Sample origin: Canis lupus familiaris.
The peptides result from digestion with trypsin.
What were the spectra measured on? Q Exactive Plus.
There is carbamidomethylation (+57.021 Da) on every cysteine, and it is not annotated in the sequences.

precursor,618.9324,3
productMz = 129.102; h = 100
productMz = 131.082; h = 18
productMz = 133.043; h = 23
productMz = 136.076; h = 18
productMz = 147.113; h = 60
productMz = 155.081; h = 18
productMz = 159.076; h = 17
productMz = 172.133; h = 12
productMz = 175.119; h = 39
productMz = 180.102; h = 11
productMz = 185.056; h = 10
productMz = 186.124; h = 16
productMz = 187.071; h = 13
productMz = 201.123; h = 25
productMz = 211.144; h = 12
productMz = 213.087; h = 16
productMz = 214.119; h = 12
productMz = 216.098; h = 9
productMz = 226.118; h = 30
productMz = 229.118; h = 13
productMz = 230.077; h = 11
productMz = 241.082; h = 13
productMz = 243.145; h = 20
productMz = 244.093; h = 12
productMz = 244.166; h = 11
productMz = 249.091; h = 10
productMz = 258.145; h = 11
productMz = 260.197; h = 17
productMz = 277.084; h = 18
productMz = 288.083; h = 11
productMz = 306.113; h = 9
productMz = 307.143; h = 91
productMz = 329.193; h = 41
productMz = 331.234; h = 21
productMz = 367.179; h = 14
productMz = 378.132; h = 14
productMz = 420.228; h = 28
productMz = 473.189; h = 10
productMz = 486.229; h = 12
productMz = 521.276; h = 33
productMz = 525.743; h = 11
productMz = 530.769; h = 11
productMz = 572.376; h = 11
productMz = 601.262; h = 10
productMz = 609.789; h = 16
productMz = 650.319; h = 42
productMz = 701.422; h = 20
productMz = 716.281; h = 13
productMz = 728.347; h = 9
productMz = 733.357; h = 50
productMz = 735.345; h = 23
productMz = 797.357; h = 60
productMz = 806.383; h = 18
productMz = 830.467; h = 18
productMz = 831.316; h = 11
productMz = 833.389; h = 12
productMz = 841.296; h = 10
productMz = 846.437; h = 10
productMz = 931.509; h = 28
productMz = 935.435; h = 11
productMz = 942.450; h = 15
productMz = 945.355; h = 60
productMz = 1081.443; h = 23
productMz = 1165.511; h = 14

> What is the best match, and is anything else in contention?
NKNEDDNDIM(ox)ETLCK (99%)

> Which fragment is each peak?
147.113 [y1]; 307.143 [y2]; 420.228 [y3]; 521.276 [y4]; 650.319 [y5]; 797.357 [y6]; 243.145 [b2]; 486.229 [b4]; 601.262 [b5]; 716.281 [b6]; 945.355 [b8]; 129.102 [y1-H2O]; 733.357 [y6-CH4SO]; 846.437 [y7-CH4SO]; 226.118 [b2-NH3]; 329.193 [a3]; 378.132 [internal M(ox)ET]; 133.043 [immonium C(cam)]

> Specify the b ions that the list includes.
b2, b4, b5, b6 and b8.